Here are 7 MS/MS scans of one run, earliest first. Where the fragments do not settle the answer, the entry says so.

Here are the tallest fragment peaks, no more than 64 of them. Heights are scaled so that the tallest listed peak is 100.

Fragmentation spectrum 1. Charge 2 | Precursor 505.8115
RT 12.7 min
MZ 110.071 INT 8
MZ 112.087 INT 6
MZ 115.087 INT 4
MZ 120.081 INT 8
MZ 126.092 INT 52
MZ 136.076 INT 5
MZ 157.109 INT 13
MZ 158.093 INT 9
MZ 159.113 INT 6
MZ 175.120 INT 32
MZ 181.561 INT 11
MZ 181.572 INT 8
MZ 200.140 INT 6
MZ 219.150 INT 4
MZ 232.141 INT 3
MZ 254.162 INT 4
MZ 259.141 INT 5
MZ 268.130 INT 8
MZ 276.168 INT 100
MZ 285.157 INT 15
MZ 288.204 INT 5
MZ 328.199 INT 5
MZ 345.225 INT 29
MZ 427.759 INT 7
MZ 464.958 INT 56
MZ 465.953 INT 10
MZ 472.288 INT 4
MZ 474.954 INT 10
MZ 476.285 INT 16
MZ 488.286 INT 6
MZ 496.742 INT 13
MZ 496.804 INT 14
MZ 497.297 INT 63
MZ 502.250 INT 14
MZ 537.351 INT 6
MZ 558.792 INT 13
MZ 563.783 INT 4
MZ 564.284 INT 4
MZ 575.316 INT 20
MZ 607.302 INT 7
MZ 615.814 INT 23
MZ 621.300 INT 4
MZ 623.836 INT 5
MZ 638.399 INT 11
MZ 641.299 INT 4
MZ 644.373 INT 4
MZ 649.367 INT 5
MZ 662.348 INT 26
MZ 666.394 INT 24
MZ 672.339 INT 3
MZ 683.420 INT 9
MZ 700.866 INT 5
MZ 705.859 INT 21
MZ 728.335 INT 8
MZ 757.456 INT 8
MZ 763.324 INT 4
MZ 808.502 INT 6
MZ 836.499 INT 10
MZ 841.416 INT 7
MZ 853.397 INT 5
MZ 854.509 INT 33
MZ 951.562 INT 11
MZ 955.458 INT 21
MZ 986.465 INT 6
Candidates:
1. RPLK(+42.01)EK(+42.01)R, probability 0.90
Modifications: acetylation on K4 and acetylation on K6; Formula: C44H79N15O12; Theoretical neutral mass: 1009.6033 Da; Error: +5.1 ppm; Matched intensity: 39%; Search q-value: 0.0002; Protein match: HSP70 co-chaperone SNL1 (SNL1, P40548); Taxon: Saccharomyces cerevisiae; Observed mass: 1009.608 Da; Stretches of unproven order: none
Ion assignments: 112.087 imm(R-NH3); 126.092 imm(K(ac)-NH3); 157.109 y1-H2O; 158.093 y1-NH3; 175.120 y1; 254.162 b2; 328.199 y2-NH3; 345.225 y2; 427.759 y6++; 496.804 precursor-H2O++; 497.297 precursor-NH3++; 537.351 b4; 638.399 a5; 644.373 y4; 649.367 b5-NH3; 666.394 b5; 757.456 y5; 808.502 a6; 836.499 b6; 854.509 y6

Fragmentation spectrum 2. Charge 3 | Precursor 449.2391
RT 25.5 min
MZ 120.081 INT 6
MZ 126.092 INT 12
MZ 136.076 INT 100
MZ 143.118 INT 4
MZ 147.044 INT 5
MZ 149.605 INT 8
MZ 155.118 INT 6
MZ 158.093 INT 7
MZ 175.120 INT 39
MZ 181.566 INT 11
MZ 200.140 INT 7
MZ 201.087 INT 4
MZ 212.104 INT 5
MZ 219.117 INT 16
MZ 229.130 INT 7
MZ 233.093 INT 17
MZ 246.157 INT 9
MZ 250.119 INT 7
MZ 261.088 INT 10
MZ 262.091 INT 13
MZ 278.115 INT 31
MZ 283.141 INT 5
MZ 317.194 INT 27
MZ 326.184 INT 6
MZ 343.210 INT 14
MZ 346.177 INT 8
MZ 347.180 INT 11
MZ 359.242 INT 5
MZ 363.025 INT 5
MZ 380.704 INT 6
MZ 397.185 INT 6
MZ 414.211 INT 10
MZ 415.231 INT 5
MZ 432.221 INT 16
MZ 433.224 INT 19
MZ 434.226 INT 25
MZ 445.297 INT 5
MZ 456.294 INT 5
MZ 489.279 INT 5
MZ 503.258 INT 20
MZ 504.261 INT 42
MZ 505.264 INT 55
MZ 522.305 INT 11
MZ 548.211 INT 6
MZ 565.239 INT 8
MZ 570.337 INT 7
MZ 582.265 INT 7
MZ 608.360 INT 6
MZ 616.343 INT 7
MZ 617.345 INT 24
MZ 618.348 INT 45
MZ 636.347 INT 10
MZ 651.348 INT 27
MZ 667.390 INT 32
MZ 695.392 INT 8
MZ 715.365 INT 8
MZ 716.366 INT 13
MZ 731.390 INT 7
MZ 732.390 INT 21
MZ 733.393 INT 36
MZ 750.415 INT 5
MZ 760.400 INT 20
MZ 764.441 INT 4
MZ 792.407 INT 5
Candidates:
1. PANNQGPPNLPAR, probability 0.99
Modifications: none; Formula: C57H92N20O18; Theoretical neutral mass: 1344.6898 Da; Error: +4.2 ppm; Matched intensity: 17%; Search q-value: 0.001; Protein match: Pore membrane protein of 33 kDa (POM33, Q12164); Taxon: Saccharomyces cerevisiae; Observed mass: 1344.695 Da; Stretches of unproven order: P1-N3, Q5-G6
Ion assignments: 158.093 y1-NH3; 175.120 y1; 229.130 y2-NH3; 246.157 y2; 283.141 b3; 326.184 y3-NH3; 343.210 y3; 397.185 b4; 456.294 y4; 565.239 b6-NH3; 570.337 y5; 582.265 b6; 667.390 y6; 764.441 y7

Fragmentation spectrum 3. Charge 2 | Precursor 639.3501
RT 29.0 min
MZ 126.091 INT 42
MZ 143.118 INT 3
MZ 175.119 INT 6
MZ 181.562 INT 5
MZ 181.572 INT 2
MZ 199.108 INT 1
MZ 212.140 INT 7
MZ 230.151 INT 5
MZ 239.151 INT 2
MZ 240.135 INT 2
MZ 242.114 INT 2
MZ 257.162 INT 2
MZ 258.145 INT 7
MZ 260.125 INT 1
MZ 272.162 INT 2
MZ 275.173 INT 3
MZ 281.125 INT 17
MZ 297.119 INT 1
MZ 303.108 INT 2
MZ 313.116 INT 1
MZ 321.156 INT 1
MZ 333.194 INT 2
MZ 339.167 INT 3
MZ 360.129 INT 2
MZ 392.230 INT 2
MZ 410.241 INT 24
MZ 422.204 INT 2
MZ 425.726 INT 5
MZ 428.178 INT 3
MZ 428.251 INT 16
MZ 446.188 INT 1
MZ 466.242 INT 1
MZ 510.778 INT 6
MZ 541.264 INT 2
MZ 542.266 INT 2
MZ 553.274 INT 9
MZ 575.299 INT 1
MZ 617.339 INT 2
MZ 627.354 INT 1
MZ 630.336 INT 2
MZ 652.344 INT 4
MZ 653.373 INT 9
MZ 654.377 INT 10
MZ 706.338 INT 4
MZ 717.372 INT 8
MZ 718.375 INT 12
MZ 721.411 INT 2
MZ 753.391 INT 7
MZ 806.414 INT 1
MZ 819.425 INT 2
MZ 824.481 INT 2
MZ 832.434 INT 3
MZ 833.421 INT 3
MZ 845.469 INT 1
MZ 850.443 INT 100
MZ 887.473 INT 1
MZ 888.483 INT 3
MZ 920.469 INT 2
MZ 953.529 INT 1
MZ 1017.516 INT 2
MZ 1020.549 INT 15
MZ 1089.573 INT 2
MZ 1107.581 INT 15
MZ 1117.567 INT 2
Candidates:
1. K(+42.01)SK(+42.01)PTVSQYR, probability 0.90
Modifications: acetylation on K1 and acetylation on K3; Formula: C56H92N16O18; Theoretical neutral mass: 1276.6776 Da; Error: +6.3 ppm; Matched intensity: 67%; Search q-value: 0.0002; Protein match: Heme A synthase COX15 (COX15, P40086); Taxon: Saccharomyces cerevisiae; Observed mass: 1276.686 Da; Stretches of unproven order: Q8-Y9
Ion assignments: 126.091 imm(K(ac)-NH3); 143.118 a1; 175.119 y1; 199.108 PT internal; 230.151 a2; 240.135 b2-H2O; 258.145 b2; 321.156 y2-NH3; 410.241 b3-H2O; 425.726 y7++; 428.251 b3; 466.242 y3; 510.778 y8++; 553.274 y4; 630.336 precursor-H2O++; 652.344 y5; 753.391 y6; 832.434 y7-H2O; 833.421 y7-NH3; 850.443 y7; 1020.549 y8; 1089.573 y9-H2O; 1107.581 y9

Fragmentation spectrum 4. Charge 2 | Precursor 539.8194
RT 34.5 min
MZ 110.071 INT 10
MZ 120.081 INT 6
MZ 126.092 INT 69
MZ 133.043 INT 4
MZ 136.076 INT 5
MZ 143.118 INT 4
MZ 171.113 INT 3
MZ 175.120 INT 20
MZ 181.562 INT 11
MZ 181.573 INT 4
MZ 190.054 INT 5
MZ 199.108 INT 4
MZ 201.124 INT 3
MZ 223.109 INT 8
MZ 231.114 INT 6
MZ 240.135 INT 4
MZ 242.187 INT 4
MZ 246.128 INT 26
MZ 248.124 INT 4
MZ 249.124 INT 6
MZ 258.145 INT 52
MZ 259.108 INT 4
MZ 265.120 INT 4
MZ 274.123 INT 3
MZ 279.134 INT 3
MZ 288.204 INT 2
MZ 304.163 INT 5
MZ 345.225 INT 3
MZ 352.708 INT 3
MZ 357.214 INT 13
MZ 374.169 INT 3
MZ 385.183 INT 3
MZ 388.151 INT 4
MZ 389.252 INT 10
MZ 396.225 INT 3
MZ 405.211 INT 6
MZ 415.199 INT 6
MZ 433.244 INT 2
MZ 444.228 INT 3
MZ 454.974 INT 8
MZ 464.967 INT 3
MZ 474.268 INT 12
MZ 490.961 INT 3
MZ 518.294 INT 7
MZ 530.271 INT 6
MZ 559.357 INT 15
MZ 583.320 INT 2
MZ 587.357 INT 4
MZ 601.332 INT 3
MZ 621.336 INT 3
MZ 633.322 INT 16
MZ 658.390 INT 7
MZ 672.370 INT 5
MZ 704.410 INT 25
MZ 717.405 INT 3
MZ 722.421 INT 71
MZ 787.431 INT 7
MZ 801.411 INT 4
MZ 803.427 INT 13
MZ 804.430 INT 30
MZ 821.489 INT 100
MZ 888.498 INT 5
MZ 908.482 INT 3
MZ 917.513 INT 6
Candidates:
1. SK(+42.01)VYK(+42.01)TLR, probability 0.90
Modifications: acetylation on K2 and acetylation on K5; Formula: C49H83N13O14; Theoretical neutral mass: 1077.6182 Da; Error: +5.6 ppm; Matched intensity: 57%; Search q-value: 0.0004; Protein match: UPF0744 protein YSC83 (YSC83, P32792); Taxon: Saccharomyces cerevisiae; Observed mass: 1077.624 Da; Stretches of unproven order: S1-K2
Ion assignments: 126.092 imm(K(ac)-NH3); 136.076 imm(Y); 143.118 imm(K(ac)); 175.120 y1; 240.135 b2-H2O; 258.145 b2; 288.204 y2; 352.708 y5-H2O++; 357.214 b3; 389.252 y3; 433.244 K(+42.01)VY internal; 559.357 y4; 672.370 b5-H2O; 704.410 y5-H2O; 722.421 y5; 821.489 y6

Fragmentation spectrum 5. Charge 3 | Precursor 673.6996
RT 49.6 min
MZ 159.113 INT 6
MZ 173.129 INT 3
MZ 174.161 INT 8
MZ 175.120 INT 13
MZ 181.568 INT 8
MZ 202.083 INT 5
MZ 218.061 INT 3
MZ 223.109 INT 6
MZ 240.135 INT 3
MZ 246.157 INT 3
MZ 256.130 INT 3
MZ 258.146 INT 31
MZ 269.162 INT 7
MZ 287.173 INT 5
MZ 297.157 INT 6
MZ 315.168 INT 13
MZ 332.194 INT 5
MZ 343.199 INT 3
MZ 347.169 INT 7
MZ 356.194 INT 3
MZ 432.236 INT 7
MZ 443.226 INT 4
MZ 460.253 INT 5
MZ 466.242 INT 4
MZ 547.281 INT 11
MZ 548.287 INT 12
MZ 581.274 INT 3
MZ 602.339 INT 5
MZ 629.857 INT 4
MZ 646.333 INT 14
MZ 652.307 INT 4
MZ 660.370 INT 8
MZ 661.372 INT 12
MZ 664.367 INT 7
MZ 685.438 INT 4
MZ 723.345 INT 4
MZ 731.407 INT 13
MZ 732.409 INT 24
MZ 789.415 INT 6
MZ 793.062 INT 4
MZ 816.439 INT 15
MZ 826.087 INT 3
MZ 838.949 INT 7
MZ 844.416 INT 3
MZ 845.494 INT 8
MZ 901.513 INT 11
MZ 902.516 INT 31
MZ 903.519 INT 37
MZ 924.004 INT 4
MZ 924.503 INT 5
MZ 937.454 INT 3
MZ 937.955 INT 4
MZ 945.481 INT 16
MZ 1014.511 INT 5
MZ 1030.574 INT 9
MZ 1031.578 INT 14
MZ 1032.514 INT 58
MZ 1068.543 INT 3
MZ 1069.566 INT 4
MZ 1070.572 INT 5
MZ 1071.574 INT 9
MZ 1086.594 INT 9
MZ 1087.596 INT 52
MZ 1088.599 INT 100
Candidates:
1. TAK(+42.01)VLDHFNHEINIK(+42.01)R, probability 0.40
Observed mass: 2018.077 Da
Ion assignments: 175.120 y1; 343.199 b3; 685.438 y5; 789.415 y12++; 838.949 y13++; 924.004 y14++; 924.503 y14++ isotope; 1068.543 b9

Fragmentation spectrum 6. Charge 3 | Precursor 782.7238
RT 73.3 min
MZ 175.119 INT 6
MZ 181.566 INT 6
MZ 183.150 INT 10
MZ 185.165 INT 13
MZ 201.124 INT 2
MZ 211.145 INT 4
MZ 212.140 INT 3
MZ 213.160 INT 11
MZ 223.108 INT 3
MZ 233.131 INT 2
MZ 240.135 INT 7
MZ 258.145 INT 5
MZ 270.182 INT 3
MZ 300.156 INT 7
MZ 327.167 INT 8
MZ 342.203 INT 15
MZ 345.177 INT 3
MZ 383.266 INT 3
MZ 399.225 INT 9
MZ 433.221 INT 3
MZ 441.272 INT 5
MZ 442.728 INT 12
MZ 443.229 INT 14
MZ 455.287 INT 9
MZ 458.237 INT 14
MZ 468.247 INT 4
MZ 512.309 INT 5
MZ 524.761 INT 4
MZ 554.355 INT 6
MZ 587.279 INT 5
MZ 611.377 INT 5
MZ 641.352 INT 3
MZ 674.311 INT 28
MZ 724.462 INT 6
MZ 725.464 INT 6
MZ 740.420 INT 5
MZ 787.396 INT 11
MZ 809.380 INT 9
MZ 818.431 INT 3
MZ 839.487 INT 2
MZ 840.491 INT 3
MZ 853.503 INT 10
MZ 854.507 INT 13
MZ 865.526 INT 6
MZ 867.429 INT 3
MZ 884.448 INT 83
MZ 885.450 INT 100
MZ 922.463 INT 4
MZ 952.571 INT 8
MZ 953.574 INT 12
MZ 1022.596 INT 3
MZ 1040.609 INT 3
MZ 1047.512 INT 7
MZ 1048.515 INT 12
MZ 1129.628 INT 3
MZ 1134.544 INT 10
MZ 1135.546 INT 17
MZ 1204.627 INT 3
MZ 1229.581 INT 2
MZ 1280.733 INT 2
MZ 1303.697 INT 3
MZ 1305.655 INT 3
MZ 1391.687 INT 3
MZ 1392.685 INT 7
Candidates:
1. K(+42.01)EEYLLK(+42.01)EGSYLGYEDGIR, probability 0.40
Observed mass: 2345.150 Da
Ion assignments: 175.119 y1; 300.156 b2; 443.229 y4-NH3; 809.380 y7; 818.431 b6; 922.463 y8; 1229.581 y11

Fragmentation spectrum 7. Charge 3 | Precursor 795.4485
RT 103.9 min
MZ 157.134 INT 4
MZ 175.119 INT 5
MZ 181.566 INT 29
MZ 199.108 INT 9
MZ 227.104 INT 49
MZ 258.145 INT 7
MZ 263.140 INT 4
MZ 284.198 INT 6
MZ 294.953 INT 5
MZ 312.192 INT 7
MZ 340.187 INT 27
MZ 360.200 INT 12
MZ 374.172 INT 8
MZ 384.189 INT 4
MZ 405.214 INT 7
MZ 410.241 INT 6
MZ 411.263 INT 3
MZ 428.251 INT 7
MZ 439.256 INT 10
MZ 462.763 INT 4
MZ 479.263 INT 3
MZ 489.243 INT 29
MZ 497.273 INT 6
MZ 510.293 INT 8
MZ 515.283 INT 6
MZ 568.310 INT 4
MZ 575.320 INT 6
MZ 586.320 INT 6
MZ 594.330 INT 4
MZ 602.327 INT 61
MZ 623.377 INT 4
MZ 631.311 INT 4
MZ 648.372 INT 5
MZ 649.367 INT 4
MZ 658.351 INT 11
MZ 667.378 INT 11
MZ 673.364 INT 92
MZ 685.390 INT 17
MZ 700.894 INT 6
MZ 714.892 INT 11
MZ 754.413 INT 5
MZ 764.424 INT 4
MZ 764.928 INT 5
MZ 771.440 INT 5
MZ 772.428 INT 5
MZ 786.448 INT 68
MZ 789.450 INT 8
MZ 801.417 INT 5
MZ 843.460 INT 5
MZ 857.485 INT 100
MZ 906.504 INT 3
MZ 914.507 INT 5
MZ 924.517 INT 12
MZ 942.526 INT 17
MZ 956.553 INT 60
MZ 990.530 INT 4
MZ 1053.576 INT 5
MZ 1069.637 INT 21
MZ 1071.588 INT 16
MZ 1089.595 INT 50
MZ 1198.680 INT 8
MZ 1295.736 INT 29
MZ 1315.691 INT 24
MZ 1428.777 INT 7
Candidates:
1. VGGSTIK(+42.01)SK(+42.01)FPEIVALAIENAR, probability 0.90
Modifications: acetylation on K7 and acetylation on K9; Formula: C107H178N28O33; Theoretical neutral mass: 2383.3111 Da; Error: +5.3 ppm; Matched intensity: 88%; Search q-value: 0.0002; Protein match: U3 small nucleolar RNA-associated protein 21 (UTP21, Q06078); Taxon: Saccharomyces cerevisiae; Observed mass: 2383.324 Da; Stretches of unproven order: V1-I6, N20-A21
Ion assignments: 175.119 y1; 199.108 PE-CO internal; 227.104 PE internal; 258.145 K(+42.01)S internal; 284.198 IK(+42.01) internal; 340.187 PEI internal; 360.200 y3; 374.172 FPE internal; 384.189 b5-H2O; 405.214 SK(+42.01)F internal; 410.241 K(+42.01)SK(+42.01)-H2O internal; 428.251 K(+42.01)SK(+42.01) internal; 439.256 PEIV internal; 462.763 b9-H2O++; 489.243 y4; 497.273 b6-H2O; 510.293 PEIVA internal; 515.283 b6; 575.320 K(+42.01)SK(+42.01)F internal; 602.327 y5; 623.377 PEIVAL internal; 648.372 y12++; 658.351 b12++; 667.378 b7-H2O; 673.364 y6; 685.390 b7; 714.892 b13++; 754.413 b8-H2O; 764.424 b14++; 764.928 b14++ isotope; 772.428 b8; 786.448 y7; 789.450 precursor-H2O+++; 857.485 y8; 924.517 b9-H2O; 942.526 b9; 956.553 y9; 1069.637 y10; 1071.588 b10-H2O; 1089.595 b10; 1198.680 y11; 1295.736 y12; 1315.691 b12; 1428.777 b13

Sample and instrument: The biological material was derived from Saccharomyces cerevisiae. Cleavage enzyme: trypsin. The fragmentation method was HCD, and the measurements were made on Orbitrap Eclipse.